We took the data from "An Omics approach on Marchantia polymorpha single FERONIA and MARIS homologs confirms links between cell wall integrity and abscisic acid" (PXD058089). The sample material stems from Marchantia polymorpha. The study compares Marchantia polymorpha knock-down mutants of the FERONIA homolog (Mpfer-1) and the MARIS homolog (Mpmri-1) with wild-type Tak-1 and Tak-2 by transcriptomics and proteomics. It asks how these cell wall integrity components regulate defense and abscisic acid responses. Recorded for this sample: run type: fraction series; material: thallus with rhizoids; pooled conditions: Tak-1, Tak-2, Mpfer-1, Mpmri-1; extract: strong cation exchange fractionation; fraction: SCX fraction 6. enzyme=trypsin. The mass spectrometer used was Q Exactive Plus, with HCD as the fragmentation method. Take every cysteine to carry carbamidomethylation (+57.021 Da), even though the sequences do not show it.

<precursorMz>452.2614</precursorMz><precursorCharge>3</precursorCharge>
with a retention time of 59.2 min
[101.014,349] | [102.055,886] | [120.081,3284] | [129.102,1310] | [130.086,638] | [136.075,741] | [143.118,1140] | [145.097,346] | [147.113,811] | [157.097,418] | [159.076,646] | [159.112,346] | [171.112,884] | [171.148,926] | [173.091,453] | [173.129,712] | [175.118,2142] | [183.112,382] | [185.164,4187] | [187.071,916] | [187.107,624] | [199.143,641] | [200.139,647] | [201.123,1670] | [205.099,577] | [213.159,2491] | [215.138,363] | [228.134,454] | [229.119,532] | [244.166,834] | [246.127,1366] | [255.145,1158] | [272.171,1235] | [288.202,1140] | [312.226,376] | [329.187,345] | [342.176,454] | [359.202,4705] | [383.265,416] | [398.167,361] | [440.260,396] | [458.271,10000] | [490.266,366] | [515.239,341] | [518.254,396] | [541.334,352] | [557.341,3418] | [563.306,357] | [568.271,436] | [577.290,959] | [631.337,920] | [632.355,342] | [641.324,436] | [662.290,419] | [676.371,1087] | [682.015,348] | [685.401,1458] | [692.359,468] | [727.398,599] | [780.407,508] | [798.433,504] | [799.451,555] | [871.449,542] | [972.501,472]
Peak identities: y1 +R (175.12), y2 +P (272.17), y3 +S (359.20), y4 +V (458.27), y5 +V (557.34), y7 +GA (685.40), y10 +TGE (972.50), b2 +LV (213.16), b3 +V (312.23), b4 +A (383.27), b6 +TG (541.33), b8 +EG (727.40), b9 +A (798.43), y2-NH3 (255.15), y3-NH3 (342.18), y4-H2O (440.26), a2 (185.16), internal VA-CO (143.12), internal AT-CO (145.10), internal TG (159.08), internal VS-CO (159.11), internal VA (171.11), internal VV-CO (171.15), internal AT (173.09), internal GE (187.07), internal VS (187.11), internal VV (199.14), internal GAV (228.13), imm(E) (102.06)
Ranked matches: {"LVVATGEGAVVSPR": "very strong"}
Calculated monoisotopic mass: 1353.7616 Da
Intensity explained: 63%
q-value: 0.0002
Precursor neutral mass: 1353.762 Da
Residues the ladder does not order: L1-V2, T5-G6